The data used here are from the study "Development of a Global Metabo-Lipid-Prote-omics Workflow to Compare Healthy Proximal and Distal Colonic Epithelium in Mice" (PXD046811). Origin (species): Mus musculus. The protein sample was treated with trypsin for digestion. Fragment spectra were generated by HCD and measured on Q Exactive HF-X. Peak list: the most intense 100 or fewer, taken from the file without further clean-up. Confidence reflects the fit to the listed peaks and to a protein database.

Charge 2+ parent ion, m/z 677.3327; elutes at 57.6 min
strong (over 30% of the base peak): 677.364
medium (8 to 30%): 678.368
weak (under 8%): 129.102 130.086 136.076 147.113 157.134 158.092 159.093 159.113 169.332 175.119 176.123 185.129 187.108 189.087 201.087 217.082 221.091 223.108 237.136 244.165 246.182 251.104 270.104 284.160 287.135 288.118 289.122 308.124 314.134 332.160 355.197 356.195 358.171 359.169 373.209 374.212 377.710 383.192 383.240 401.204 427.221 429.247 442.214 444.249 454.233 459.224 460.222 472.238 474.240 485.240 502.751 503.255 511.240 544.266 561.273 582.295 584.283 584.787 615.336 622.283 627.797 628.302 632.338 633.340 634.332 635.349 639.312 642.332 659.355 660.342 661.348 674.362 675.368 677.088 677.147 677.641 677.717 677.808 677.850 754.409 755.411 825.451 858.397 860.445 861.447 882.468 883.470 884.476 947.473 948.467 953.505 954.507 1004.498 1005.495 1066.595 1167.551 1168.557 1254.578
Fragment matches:
129.10	y1-18
130.09	y1-17
136.08	Imm-Y
147.11	y1
159.09	Imm-W
159.11	a2
187.11	b2
246.18	y2
308.12	int SYG
332.16	b3-18
383.24	y3
474.24	y7(2+)
502.75	y8(2+)
584.28	y9(2+)
584.79	y9(2+) isotope
627.80	y10(2+)
628.30	y10(2+) isotope
674.36	y5
675.37	y5 isotope
860.45	y6
861.45	y6 isotope
947.47	y7
1004.50	y8
1005.50	y8 isotope
1167.55	y9
1168.56	y9 isotope
What it could be: {"VSYGSWYQHVK": "99%"}
PTMs: none
Molecular formula: C64H88N16O17
Precursor error: -0.4 ppm
Share of listed intensity explained: 6%
Backbone bonds with an ion: 9 of 10
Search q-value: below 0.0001
Observed mass: 1352.651 Da
Residues whose order the peaks leave open: Y7-Q8
Further peaks fit a co-eluting peptide: SEALAGAPLDNAPK (2+, m/z 677.35): b2 217.08, y2 244.17, b3 288.12, b4 401.20, y4 429.25, b5 472.24, y7 754.41, y8 825.45, y9 882.47, y10 953.51, y11 1066.60